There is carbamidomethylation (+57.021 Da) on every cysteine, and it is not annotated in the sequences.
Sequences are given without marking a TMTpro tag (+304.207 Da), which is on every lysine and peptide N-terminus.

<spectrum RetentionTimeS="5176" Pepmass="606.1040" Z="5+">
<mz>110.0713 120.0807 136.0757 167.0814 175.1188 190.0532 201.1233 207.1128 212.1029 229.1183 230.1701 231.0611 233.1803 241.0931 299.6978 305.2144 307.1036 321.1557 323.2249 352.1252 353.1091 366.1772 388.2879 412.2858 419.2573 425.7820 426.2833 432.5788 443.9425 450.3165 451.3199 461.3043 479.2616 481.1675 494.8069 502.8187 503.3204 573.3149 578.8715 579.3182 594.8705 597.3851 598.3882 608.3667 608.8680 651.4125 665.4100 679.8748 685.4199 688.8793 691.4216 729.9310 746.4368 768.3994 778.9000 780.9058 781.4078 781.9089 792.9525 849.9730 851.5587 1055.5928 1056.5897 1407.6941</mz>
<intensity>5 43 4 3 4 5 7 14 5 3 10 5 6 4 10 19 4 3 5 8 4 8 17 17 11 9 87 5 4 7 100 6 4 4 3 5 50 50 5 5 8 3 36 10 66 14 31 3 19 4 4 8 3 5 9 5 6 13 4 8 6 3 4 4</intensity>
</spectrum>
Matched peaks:
120.0807  imm(F)
212.1029  int PN
231.0611  int DD
299.6978  y2++
305.2144  cleaved tag
366.1772  int PGPN
419.2573  b1
426.2833  b2++
451.3199  y1
479.2616  int PGPNI
494.8069  b4-NH3++
503.3204  b4++
598.3882  y2
608.8680  b6++
665.4100  b7++
685.4199  y3
729.9310  b8++
792.9525  b10-H3PO4++
849.9730  b11-H3PO4++
851.5587  b2
Leading candidate: NKPGPNIES(+79.97)GNEDDDASFK (very high)
Mods: phosphorylation on S9
Calculated monoisotopic mass: 3025.4852 Da
Error: -0.5 ppm
Share of listed intensity explained: 62%
Taxon: Homo sapiens
Order taken from the database: P3-G4, P5-N6, S9-A16

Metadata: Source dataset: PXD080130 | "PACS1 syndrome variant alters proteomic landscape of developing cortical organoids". This sample is of Homo sapiens origin. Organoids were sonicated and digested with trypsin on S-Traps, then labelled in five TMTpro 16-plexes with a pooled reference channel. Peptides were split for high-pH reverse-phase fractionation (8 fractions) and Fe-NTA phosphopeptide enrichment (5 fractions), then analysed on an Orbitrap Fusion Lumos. Conditions of this sample: material: cortical organoids. The digestion used trypsin. The mass spectrometer used was Orbitrap Fusion Lumos, with HCD as the fragmentation method.